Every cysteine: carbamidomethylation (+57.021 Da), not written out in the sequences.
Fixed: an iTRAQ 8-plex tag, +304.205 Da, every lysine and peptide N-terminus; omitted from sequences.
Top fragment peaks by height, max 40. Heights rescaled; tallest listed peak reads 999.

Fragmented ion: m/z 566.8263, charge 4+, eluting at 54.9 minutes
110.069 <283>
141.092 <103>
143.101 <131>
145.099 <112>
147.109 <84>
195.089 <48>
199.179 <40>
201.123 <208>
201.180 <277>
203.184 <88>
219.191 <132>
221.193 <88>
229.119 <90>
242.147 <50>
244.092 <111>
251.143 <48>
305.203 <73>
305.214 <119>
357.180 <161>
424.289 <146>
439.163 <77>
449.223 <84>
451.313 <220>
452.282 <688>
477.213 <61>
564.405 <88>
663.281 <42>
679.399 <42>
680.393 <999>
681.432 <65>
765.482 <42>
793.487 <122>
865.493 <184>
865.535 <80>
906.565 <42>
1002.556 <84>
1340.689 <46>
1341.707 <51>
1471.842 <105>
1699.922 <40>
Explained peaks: 451.313: y1 | 564.405: y2 | 865.493: y5 | 1002.556: y6 | 1699.922: y12 | 452.282: b1 | 680.393: b3 | 793.487: b4 | 906.565: b5 | 1341.707: y9-NH3 | 424.289: a1 | 765.482: a4 | 195.089: int(HG) | 201.123: int(LD-CO) | 229.119: int(LD) | 244.092: int(QD) | 357.180: int(LQD) | 110.069: imm. H | 305.214: tag ion
Potential peptides:
* FLDILQDLHGEDLK: 99%
Mods: only the fixed ones
Molecular formula: C89[13C]14H166N24[15N]2O30
Monoisotopic mass: 2263.2674 Da
Mass error: +3.9 ppm
Intensity explained: 67%
Measured neutral mass: 2263.276 Da
Residues the ladder does not order: Q6-L8, G10-D12

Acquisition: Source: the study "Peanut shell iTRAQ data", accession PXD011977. This sample is of Arachis hypogaea origin. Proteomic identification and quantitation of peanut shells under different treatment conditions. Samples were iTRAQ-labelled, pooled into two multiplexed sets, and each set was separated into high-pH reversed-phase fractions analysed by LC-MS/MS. Protein digestion was performed with trypsin. Instrument = TripleTOF 5600.